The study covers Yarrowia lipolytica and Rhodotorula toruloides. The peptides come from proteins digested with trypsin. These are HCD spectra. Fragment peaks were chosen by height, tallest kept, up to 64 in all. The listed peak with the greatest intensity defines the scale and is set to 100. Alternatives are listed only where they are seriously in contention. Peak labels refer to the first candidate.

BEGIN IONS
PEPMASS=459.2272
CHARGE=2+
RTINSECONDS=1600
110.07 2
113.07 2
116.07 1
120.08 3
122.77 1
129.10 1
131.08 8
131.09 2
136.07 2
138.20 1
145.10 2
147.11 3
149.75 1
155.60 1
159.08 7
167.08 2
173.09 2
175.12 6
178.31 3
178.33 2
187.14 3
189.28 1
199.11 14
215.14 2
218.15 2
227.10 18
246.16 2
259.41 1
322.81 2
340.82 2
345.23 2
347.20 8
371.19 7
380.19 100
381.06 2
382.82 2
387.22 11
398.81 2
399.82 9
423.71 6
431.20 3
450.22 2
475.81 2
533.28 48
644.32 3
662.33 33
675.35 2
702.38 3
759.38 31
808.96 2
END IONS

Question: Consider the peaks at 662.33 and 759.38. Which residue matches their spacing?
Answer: With a residue mass of 97.05, proline (P) matches the gap of 97.05.

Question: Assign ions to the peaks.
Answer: a2 (131.08) | int. TA-CO (145.10) | b2 (159.08) | int. TA (173.09) | y1 (175.12) | int. PE-CO (199.11) | int. PE (227.10) | y2 (246.16) | y3 (347.20) | y6-H2O 2+ (371.19) | y6 2+ (380.19) | y7 2+ (423.71) | precursor-H2O 2+ (450.22) | y4 (533.28) | y5-H2O (644.32) | y5 (662.33) | y6 (759.38)

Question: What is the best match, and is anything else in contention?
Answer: ASPEWTAR (0.99)

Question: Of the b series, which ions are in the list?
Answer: b2.

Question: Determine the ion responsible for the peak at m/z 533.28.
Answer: The ion at m/z 533.28 is y4, corresponding to the last 4 residues (WTAR), charge 1+.

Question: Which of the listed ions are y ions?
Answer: y1, y2, y3, y4, y5, y6 and y7.

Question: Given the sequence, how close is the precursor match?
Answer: By calculation the m/z is 459.2274, which means an error of -0.5 ppm.